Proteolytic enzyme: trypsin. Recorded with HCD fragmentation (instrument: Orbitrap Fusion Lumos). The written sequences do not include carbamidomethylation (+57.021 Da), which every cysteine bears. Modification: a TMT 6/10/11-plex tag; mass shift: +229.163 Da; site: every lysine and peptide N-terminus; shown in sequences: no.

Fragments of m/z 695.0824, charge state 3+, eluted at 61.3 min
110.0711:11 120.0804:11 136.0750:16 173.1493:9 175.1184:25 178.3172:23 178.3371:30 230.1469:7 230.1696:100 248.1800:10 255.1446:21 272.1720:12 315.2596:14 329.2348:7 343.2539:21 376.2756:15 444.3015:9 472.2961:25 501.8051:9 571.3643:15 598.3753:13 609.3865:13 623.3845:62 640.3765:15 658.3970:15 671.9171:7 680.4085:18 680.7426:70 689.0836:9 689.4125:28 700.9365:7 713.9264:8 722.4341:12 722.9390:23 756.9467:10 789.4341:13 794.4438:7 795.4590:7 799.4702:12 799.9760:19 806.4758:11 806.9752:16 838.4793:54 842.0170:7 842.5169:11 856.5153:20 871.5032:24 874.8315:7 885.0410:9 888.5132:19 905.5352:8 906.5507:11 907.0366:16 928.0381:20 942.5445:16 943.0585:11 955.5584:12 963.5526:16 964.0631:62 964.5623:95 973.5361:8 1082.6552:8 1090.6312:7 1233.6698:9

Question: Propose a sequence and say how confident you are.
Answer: LEVSMVKPTPGLTPR - near certain

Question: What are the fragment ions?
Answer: 175.1184 [y1]; 230.1696 [tag ion]; 255.1446 [y2-NH3]; 272.1720 [y2]; 315.2596 [a1]; 343.2539 [b1]; 444.3015 [a2]; 472.2961 [b2]; 571.3643 [b3]; 598.3753 [y9 2+]; 623.3845 [b7 2+]; 640.3765 [y6]; 658.3970 [b4]; 671.9171 [b8 2+]; 689.0836 [p-H2O 3+]; 689.4125 [p-NH3 3+]; 713.9264 [b9-NH3 2+]; 722.4341 [b9 2+]; 756.9467 [y12 2+]; 789.4341 [b5]; 799.4702 [b11 2+]; 799.9760 [b11 2+ iso1]; 806.4758 [y13 2+]; 806.9752 [y13 2+ iso1]; 838.4793 [y8]; 888.5132 [b6]

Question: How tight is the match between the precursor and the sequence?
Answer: The calculated m/z equals 695.0832; accordingly, the error equals -1.1 ppm.

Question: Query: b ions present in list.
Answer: b1, b2, b3, b4, b5, b6, b7, b8, b9 and b11.